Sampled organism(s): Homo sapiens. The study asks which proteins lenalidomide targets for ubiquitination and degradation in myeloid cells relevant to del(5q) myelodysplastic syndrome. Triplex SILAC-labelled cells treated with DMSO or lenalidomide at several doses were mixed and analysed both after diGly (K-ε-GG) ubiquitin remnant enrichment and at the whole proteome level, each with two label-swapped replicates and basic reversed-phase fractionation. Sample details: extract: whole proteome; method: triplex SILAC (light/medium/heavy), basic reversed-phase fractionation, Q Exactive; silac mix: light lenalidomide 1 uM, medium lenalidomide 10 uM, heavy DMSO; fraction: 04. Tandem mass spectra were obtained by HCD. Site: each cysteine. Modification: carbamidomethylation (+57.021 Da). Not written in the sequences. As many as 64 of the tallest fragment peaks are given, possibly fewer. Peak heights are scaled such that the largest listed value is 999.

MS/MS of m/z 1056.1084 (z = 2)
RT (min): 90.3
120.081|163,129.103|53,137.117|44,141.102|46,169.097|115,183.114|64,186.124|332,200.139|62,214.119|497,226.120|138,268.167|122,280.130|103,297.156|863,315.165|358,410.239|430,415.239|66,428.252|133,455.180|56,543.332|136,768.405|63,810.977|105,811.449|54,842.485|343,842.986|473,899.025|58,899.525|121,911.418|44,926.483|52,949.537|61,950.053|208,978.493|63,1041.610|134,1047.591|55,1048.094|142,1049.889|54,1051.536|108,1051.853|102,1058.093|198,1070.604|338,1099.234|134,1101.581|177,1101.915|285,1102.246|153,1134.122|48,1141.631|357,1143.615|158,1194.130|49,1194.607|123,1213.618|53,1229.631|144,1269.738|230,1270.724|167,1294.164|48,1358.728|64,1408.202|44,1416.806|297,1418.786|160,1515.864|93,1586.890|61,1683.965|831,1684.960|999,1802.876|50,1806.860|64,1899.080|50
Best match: NVTLPAVFKAPIRPDIVNF (confidence 0.99)
Mods: none; Chemical formula: C100H159N25O25; Calculated monoisotopic mass: 2110.1939 Da; Share of listed intensity explained: 64%; Cleavages seen: 10 of 18; Protein: Large ribosomal subunit protein uL4 (RPL4, P36578); Location: 21-39; Precursor neutral mass: 2110.202 Da; Order not fixed by the main ion series: N1-V2, P11-V17, N18-F19
Assignments: 120.081 -> imm. F; 141.102 -> int. PA-CO; 169.097 -> int. PA; 186.124 -> a2; 200.139 -> int. KA; 214.119 -> b2; 268.167 -> int. PAV; 280.130 -> y2; 297.156 -> b3-H2O; 315.165 -> b3; 410.239 -> b4-H2O; 428.252 -> b4; 543.332 -> int. PAVFK; 842.485 -> b8; 899.025 -> y16++; 899.525 -> y16++ iso1; 949.537 -> y17++; 1041.610 -> b10; 1047.591 -> parent-NH3++; 1070.604 -> y9; 1141.631 -> y10; 1269.738 -> y11; 1416.806 -> y12; 1515.864 -> y13; 1586.890 -> y14; 1683.965 -> y15; 1684.960 -> y15 iso1